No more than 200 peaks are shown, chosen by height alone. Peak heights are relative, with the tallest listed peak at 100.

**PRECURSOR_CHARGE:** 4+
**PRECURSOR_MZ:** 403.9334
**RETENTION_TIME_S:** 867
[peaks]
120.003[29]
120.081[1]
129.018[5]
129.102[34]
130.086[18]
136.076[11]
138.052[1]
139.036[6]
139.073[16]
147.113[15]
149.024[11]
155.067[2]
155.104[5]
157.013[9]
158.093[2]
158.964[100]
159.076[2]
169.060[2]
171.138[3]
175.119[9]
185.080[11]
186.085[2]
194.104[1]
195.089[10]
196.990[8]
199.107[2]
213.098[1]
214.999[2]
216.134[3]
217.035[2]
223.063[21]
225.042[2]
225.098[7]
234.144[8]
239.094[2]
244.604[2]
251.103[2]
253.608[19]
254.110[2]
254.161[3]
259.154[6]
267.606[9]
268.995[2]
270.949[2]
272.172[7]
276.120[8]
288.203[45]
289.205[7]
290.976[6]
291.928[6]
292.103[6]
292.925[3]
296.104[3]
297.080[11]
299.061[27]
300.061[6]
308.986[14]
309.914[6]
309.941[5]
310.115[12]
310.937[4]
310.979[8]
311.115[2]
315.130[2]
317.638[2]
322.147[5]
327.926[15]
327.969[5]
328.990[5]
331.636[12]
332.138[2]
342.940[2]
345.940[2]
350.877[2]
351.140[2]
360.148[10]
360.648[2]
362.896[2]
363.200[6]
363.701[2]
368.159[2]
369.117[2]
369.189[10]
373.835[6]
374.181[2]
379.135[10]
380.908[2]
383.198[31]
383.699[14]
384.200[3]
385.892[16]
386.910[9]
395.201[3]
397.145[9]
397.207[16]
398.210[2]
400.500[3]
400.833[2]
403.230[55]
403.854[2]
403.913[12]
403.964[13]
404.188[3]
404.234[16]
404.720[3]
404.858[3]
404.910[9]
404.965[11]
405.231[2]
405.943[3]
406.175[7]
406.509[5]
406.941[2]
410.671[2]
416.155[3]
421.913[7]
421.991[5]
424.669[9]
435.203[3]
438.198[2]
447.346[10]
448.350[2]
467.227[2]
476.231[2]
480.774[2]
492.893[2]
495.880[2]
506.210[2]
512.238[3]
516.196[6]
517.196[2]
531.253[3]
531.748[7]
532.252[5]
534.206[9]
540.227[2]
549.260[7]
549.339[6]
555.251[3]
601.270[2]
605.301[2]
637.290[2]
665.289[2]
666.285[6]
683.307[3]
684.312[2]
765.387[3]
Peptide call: HGN[+0.9840]SHQGEPRDYSK (confident)
PTMs: deamidation on N3; Molecular formula: C66H97N23O25; Calculated mass: 1611.7026 Da; Mass error: +1.2 ppm; From protein: Keratin, type I cytoskeletal 10 (KRT10, P13645); Location: 185-198; Organism: Homo sapiens; Stretches of unproven order: H1-G2, P9-R10
Explained peaks: 129.10: y1-H2O, 383.20: y6^2+, 130.09: y1-NH3, 397.21: y3, 147.11: y1, 383.70: y6^2+ iso1, 310.12: b3, 331.64: b6^2+, 136.08: imm(Y), 379.14: b4-H2O, 195.09: b2, 369.19: internal-PRD, 360.15: b7^2+, 267.61: b5^2+, 534.21: b5, 397.15: b4, 424.67: b8^2+, 234.14: y2, 531.75: y9-NH3^2+, 406.18: b11^3+, 292.10: b3-H2O, 516.20: b5-H2O, 406.51: b11^3+ iso1, 532.25: internal-PRDY, 216.13: y2-H2O, 384.20: y6^2+ iso2, 416.16: b8-NH3^2+, 531.25: y9-H2O^2+, 765.39: y6, 512.24: y4, 435.20: y11^3+, 398.21: y3 iso1, 476.23: y8^2+, 199.11: y3^2+, 332.14: b6^2+ iso1, 351.14: b7-H2O^2+, 517.20: b5-H2O iso1, 506.21: a5, 315.13: internal-QGE, 311.12: b3 iso1, 360.65: b7^2+ iso1, 467.23: y8-H2O^2+

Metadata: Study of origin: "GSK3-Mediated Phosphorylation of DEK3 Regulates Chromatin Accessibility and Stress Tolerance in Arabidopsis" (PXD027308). Biological source: Arabidopsis thaliana. Conditions of this sample: material: seedling nuclei; time: 10 days old; treatment: GFP immunoprecipitation; extract: anti-GFP pull-down of cross-linked nuclear extract. The digesting enzyme was trypsin. These are HCD spectra acquired on Q Exactive.